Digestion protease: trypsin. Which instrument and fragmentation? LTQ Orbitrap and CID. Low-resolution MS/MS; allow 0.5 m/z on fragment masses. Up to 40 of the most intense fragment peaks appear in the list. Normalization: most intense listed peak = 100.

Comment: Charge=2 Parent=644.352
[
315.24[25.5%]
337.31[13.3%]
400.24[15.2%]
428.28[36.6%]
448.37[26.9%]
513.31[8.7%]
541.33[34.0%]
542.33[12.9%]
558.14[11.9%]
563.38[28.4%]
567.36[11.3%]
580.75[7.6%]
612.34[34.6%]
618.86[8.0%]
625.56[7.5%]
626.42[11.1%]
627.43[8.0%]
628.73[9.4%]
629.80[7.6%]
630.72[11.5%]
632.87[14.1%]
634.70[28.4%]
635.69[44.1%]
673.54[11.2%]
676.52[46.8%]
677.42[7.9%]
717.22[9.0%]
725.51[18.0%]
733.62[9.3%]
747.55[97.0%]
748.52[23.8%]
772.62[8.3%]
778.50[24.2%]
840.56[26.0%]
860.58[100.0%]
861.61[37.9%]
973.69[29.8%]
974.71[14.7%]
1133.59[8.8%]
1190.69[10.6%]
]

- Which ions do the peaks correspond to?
  y_4 at 448.37, y_5 at 563.38, y_6 at 676.52, y_7 at 747.55, y_8 at 860.58, y_9 at 973.69, y_10 at 1133.59, y_10^2+ at 567.36, y_11 at 1190.69, b_3 at 315.24, b_4 at 428.28, b_5 at 541.33, b_6 at 612.34, b_7 at 725.51, b_8 at 840.56, a_4 at 400.24, a_5 at 513.31, p-18^2+ at 635.69, b_5 iso1 at 542.33, y_6 iso1 at 677.42, y_7 iso1 at 748.52, y_8 iso1 at 861.61, y_9 iso1 at 974.71

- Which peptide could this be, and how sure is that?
  PGC[+57.0215]IIALDSITK
Confidence in the match: near certain, 99%
Competing matches: -

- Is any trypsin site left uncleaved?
  Zero.